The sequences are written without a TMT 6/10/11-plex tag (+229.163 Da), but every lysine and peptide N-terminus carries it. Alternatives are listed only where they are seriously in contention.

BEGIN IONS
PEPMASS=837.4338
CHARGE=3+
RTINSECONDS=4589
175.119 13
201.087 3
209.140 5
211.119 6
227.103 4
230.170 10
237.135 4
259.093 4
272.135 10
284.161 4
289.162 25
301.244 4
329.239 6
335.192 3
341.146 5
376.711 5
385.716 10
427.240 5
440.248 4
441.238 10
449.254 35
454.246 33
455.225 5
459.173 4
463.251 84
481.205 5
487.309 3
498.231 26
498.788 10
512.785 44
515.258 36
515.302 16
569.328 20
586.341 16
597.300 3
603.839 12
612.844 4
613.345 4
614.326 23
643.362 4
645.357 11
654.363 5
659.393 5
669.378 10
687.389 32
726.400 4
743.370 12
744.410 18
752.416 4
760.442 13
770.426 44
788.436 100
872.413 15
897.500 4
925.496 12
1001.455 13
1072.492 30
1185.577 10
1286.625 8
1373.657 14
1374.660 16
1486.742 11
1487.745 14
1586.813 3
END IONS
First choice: VGEATTHVLSTIAEEEVPENR (0.99)
Precursor mass error: -2.7 ppm
Matched intensity: 84%
Backbone bonds with an ion: 18 of 20
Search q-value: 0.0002
Protein: Rhea, isoform B (rhea, Q9VSL8)
Precursor neutral mass: 2509.280 Da
Peak assignments: y1 (175.119) | y2 (289.162) | y4 (515.258) | y5 (614.326) | y6 (743.370) | y7 (872.413) | y8 (1001.455) | y9 (1072.492) | y10 (1185.577) | y11 (1286.625) | y12 (1373.657) | y13 (1486.742) | b1 (329.239) | b3 (515.302) | b4 (586.341) | b5 (687.389) | b6 (788.436) | b7 (925.496) | b7^2 (463.251) | b8^2 (512.785) | b9^2 (569.328) | b10^2 (612.844) | y2-NH3 (272.135) | y4-NH3 (498.231) | y5-NH3 (597.300) | b5-H2O (669.378) | b6-H2O (770.426) | b7-H2O^2 (454.246) | b10-H2O^2 (603.839) | b11-H2O^2 (654.363) | a1 (301.244) | a3 (487.309) | a5 (659.393) | a6 (760.442) | a7 (897.500) | int(EA) (201.087) | int(HV-CO) (209.140) | int(PE) (227.103) | int(HV) (237.135) | int(EE) (259.093) | int(PEN) (341.146) | int(AEEE) (459.173) | intact tag (230.170) | b10^2 M+1 (613.345) | y12 M+1 (1374.660) | y13 M+1 (1487.745)

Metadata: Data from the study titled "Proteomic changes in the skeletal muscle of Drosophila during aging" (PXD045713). Sample from Drosophila melanogaster. Experimental condition: run type: fraction series; strain: w1118; material: thorax (skeletal muscle), male; mixed conditions: age 1 week and 8 weeks; fraction: 11. The peptides come from proteins digested with trypsin. The instrument was Orbitrap Fusion, and the fragmentation method was HCD.